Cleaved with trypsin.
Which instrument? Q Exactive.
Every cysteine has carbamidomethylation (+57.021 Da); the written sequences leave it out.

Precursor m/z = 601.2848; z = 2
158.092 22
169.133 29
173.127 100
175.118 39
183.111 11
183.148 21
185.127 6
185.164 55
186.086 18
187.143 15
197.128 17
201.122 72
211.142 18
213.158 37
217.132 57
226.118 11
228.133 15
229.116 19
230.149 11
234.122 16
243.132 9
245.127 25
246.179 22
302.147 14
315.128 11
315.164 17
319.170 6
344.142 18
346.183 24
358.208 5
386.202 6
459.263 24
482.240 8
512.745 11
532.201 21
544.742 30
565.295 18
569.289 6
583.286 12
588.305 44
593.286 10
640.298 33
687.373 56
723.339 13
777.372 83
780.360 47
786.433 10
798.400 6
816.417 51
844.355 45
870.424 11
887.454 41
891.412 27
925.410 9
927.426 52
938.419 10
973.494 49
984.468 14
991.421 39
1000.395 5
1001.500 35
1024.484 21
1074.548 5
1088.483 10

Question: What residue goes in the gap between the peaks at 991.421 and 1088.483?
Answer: Delta = 97.062; match: proline (P) (residue mass 97.053).

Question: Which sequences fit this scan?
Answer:
#1 IPFGM(ox)GTYGSR, 99%

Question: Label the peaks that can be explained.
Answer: {"y1-NH3": 158.092, "y1": 175.118, "a2": 183.148, "b2": 211.142, "y2-NH3": 245.127, "y3-NH3": 302.147, "y3": 319.170, "b3": 358.208, "y4": 482.240, "y10-CH4SO++": 512.745, "y10++": 544.742, "y5": 583.286, "y6": 640.298, "y7-CH4SO": 723.339, "y8-CH4SO": 780.360, "y8": 844.355, "y9-CH4SO": 927.426, "y9": 991.421, "y10": 1088.483}